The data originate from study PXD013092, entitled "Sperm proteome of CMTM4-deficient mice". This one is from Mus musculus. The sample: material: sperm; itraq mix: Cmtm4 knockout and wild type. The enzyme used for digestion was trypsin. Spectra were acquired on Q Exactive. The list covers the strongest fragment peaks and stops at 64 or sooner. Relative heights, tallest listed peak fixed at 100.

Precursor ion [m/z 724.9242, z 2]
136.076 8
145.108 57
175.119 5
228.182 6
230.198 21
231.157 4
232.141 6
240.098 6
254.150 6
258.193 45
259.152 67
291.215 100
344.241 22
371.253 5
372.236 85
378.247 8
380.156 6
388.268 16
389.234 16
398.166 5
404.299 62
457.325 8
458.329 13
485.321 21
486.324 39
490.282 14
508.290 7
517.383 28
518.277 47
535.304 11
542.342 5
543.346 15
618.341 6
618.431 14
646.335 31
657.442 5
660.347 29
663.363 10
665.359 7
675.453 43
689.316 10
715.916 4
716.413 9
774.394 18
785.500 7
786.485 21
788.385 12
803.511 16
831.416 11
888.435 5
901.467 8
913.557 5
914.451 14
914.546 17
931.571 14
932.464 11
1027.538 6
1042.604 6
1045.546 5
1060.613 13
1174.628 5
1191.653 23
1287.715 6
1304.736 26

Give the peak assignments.
291.22 is y1+ +K[iTRAQ4plex]; 404.30 is y2+ +L; 517.38 is y3+ +L; 618.43 is y4+ +T; 675.45 is y5+ +G; 803.51 is y6+ +Q; 931.57 is y7+ +Q; 1060.61 is y8+ +E; 1191.65 is y9+ +M; 258.19 is b1+ +[iTRAQ4plex]-L; 389.23 is b2+ +M; 518.28 is b3+ +E; 646.34 is b4+ +Q; 774.39 is b5+ +Q; 831.42 is b6+ +G; 932.46 is b7+ +T; 1045.55 is b8+ +L; 657.44 is y5-H2O+; 785.50 is y6-H2O+; 786.49 is y6-NH3+; 913.56 is y7-H2O+; 914.55 is y7-NH3+; 1042.60 is y8-H2O+; 1174.63 is y9-NH3+; 914.45 is b7-H2O+; 1027.54 is b8-H2O+; 230.20 is a1+; 490.28 is a3+; 618.34 is a4+; 715.92 is precursor-H2O++; 716.41 is precursor-NH3++; 145.11 is tag ion

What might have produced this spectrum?
  [iTRAQ4plex]-LMEQQGTLLK[iTRAQ4plex] - 99%

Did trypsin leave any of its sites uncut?
There are none.